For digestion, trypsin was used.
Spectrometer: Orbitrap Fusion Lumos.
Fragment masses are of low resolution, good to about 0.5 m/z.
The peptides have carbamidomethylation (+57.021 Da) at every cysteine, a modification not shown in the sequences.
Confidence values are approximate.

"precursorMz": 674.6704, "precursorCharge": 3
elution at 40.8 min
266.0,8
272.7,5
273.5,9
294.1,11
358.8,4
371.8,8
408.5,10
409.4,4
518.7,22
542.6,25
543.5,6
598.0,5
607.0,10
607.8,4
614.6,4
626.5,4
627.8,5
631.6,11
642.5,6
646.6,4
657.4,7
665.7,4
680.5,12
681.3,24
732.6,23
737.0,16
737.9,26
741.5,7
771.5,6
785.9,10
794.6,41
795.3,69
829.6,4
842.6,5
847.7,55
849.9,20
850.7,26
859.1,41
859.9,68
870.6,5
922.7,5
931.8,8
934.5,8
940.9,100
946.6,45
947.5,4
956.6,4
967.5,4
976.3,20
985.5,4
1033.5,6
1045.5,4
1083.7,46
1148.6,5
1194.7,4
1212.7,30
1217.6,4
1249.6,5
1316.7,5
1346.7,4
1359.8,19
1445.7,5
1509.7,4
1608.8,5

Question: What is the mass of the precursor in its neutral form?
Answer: (m/z − 1.00728) × 3 = 2020.989 Da.

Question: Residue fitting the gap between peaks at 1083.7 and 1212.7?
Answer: For a gap of 129.0, the match is glutamate (E), with residue mass 129.0.

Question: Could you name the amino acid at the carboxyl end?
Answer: Arginine, i.e. R.

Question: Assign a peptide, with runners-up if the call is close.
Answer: AAYEDLFEHVDTLFVPR [0.99]

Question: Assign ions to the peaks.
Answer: y4 at 518.7, y9++ at 542.6, y10-H2O++ at 598.0, y10++ at 607.0, y5-NH3 at 614.6, y5 at 631.6, y11++ at 680.5, y6 at 732.6, y12++ at 737.0, y13-H2O++ or y13-NH3++ at 785.9, y13++ at 794.6, y7-H2O at 829.6, y7 at 847.7, y14++ at 859.1, y15-H2O++ at 931.8, y15++ at 940.9, y8 at 946.6, y8 iso1 at 947.5, y16++ at 976.3, y9 at 1083.7, y10-H2O at 1194.7, y10 at 1212.7, y11 at 1359.8